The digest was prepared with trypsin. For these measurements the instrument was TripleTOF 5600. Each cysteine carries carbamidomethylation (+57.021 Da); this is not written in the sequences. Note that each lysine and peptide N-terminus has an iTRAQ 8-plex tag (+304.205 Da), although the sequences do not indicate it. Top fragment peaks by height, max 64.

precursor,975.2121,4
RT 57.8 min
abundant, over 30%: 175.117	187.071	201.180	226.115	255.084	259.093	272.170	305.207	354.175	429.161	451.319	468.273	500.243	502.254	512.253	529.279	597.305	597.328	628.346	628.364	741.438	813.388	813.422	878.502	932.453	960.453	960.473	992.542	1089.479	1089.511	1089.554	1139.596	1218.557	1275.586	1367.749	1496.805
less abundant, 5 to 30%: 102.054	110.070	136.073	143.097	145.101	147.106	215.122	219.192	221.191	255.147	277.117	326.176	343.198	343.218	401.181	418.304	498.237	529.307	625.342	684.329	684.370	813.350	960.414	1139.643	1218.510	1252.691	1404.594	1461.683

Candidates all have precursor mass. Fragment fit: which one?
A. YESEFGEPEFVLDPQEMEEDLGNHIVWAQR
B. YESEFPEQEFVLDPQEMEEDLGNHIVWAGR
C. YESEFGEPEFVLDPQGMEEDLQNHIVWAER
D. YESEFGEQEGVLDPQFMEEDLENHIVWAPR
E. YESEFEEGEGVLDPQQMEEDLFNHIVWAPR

Answer: E

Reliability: 99%
Marked peaks:
102.05  imm(E)
110.07  imm(H)
136.07  imm(Y)
175.12  y1
187.07  int EG
255.15  y2-NH3
259.09  int EE
272.17  y2
277.12  int EF
326.18  y3-NH3
354.18  int PQQ
468.27  b1
512.25  y4-NH3
529.28  y4
597.33  b2
628.36  y5
684.37  y11++
741.44  y6
813.39  b4
813.42  y13++
878.50  y7
960.45  b5
992.54  y8
1089.51  b6
1139.60  y9
1218.56  b7
1252.69  y10
1275.59  b8
1367.75  y11
1404.59  b9